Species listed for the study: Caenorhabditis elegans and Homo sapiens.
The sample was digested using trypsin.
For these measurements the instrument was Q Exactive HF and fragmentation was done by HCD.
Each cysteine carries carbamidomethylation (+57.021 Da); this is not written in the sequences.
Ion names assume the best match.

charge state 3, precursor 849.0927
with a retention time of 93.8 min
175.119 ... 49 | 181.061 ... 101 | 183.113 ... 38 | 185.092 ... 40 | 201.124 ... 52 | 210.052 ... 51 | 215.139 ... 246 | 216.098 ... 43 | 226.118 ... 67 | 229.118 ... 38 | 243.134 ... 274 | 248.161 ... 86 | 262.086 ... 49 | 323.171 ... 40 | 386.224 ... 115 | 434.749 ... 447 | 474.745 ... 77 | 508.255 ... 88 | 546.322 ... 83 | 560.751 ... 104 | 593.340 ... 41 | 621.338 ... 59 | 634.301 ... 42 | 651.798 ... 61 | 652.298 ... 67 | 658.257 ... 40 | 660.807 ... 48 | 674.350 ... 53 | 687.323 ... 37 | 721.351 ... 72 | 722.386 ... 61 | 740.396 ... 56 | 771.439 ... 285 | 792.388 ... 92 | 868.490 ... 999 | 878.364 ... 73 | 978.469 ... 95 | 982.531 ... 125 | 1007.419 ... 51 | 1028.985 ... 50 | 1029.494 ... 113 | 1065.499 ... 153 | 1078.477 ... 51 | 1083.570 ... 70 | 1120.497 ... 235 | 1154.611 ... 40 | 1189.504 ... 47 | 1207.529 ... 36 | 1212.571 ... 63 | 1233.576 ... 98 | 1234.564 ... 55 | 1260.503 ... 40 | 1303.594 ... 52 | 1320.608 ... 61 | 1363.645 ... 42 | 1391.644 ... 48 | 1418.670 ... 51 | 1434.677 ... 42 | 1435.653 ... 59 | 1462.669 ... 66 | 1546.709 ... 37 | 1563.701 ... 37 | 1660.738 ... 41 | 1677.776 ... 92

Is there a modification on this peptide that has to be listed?
No modification to report.

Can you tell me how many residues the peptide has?
The peptide has 23 residues.

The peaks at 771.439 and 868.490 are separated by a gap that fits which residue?
The gap is 97.051, which matches proline (P), residue mass 97.053.

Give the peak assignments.
m/z 183.11: internal IS-H2O
m/z 201.12: internal IS
m/z 215.14: a2
m/z 216.10: internal TN
m/z 226.12: internal PQ
m/z 243.13: b2
m/z 248.16: y2
m/z 323.17: internal PPQ
m/z 386.22: y7++
m/z 434.75: y8++
m/z 508.26: internal PPQGQ
m/z 546.32: y5
m/z 560.75: b9++
m/z 621.34: internal PPQGQL
m/z 651.80: b11-H2O++
m/z 652.30: b11-NH3++
m/z 660.81: b11++
m/z 687.32: b12-H2O++
m/z 771.44: y7
m/z 868.49: y8
m/z 982.53: y9
m/z 1028.99: b19++
m/z 1029.49: b19++ M+1
m/z 1083.57: y10
m/z 1120.50: b9
m/z 1154.61: y11
m/z 1233.58: b10
m/z 1303.59: b11-NH3
m/z 1320.61: b11
m/z 1363.65: a12
m/z 1391.64: b12
m/z 1462.67: b13
m/z 1546.71: b14-NH3
m/z 1660.74: b15-NH3
m/z 1677.78: b15

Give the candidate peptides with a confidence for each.
IEYDVDRNDISAATNPPQGQLTK - 99%
Looks chimeric with: LDSGNFSWASEQTTR/2 at m/z 849.89, with y1 175.12, b2 229.12, y6 721.35, y7 792.39, y8 978.47, y9 1065.50, y10 1212.57